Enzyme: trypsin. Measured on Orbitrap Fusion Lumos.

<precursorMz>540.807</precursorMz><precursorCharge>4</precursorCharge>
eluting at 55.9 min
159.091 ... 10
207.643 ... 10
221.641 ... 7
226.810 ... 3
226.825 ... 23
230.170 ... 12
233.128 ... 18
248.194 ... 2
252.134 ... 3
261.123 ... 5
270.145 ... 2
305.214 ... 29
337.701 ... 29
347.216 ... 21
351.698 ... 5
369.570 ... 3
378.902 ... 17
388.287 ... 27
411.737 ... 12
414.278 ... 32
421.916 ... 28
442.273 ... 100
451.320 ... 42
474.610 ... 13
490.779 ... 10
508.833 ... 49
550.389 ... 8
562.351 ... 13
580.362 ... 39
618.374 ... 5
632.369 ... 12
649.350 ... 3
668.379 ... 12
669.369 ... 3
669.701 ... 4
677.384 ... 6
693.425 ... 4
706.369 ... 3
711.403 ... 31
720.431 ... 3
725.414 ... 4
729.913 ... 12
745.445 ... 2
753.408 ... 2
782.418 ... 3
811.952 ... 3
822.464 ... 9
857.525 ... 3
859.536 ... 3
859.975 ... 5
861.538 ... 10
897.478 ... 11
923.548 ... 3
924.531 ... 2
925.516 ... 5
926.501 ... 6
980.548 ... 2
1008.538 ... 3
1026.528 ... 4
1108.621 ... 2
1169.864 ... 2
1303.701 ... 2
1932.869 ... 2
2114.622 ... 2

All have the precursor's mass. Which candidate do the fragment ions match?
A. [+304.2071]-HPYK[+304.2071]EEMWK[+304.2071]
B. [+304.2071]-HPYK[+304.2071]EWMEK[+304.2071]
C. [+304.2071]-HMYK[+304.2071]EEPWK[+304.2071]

The answer is B, [+304.2071]-HPYK[+304.2071]EWMEK[+304.2071].

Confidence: 99%
Peaks accounted for:
451.320  y1
580.362  y2
711.403  y3
897.478  y4
1026.528  y5
729.913  y6++
859.975  y8++
442.273  b1
221.641  b1++
351.698  b3++
378.902  b4+++
632.369  b5++
421.916  b5+++
725.414  b6++
562.351  y2-H2O
782.418  b7-NH3++
414.278  a1
233.128  internal-PY-CO
261.123  internal-PY
693.425  internal-PYK[+304.2071]
822.464  internal-PYK[+304.2071]E
159.091  Imm-W
305.214  cleaved tag